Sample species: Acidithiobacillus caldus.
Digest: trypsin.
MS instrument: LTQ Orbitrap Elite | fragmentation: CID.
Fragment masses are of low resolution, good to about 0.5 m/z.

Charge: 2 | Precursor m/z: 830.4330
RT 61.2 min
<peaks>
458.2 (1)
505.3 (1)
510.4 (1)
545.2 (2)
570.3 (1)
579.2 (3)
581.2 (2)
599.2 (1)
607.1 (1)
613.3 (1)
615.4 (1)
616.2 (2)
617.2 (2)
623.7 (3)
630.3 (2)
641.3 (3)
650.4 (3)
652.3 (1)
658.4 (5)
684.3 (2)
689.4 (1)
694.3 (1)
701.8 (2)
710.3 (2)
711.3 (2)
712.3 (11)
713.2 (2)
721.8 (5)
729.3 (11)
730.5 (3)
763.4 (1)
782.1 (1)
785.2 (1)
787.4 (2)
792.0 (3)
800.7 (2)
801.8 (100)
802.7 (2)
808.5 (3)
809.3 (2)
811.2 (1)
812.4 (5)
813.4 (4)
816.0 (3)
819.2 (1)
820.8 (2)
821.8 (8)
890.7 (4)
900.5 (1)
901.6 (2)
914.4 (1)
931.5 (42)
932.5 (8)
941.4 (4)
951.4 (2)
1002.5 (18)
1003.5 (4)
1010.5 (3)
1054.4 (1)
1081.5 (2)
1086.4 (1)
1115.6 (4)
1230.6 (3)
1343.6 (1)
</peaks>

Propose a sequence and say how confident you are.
{"MLNADLAPALAFQER": "firm"}

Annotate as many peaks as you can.
579.2,y4
641.3,b6-NH3
650.4,y5
658.4,b6
712.3,b7-NH3
713.2,b7-NH3 iso1
729.3,b7
730.5,b7 iso1
808.5,b8-H2O
931.5,y8
932.5,y8 iso1
1002.5,y9
1003.5,y9 iso1
1010.5,b10
1115.6,y10
1230.6,y11